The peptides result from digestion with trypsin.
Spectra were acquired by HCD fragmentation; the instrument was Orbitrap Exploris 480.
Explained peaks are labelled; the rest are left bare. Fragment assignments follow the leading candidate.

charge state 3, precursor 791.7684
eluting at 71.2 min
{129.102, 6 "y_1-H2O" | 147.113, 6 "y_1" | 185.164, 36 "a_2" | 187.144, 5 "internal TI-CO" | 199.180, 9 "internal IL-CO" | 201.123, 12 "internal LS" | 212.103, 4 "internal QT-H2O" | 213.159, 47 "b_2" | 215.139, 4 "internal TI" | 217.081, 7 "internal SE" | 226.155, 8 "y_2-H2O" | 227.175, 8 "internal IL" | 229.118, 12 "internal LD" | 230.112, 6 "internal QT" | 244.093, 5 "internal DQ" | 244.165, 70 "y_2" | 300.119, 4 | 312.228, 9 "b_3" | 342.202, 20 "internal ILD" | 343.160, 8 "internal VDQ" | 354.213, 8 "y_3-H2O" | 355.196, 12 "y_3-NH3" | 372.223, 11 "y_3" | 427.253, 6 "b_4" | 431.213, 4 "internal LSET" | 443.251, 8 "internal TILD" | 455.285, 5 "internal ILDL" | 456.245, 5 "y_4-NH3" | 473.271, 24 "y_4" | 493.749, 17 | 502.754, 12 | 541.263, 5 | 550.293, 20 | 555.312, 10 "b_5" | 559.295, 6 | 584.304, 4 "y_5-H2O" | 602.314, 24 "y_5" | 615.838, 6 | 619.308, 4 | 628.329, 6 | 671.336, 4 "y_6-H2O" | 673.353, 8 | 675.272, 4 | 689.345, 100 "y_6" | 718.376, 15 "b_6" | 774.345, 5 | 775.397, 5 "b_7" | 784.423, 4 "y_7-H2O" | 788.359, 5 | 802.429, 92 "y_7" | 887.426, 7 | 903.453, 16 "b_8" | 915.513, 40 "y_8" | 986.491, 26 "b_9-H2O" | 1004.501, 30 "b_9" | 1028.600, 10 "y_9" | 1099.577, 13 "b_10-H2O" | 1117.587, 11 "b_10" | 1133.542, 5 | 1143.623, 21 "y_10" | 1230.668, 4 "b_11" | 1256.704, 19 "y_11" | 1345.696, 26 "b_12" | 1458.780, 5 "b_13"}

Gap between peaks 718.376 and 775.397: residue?
Taking the difference yields 57.021, in agreement with glycine (G), residue mass 57.021.

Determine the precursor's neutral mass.
M = (m/z − 1.00728) × 3 = 2372.283 Da.

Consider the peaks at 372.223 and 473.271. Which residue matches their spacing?
The spacing of 101.048 matches threonine (T), whose residue mass is 101.048.

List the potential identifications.
IVVDQYGQTILDLLLSETQPK - confident

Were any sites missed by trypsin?
It has none.

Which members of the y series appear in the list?
y1, y2, y3, y4, y5, y6, y7, y8, y9, y10 and y11.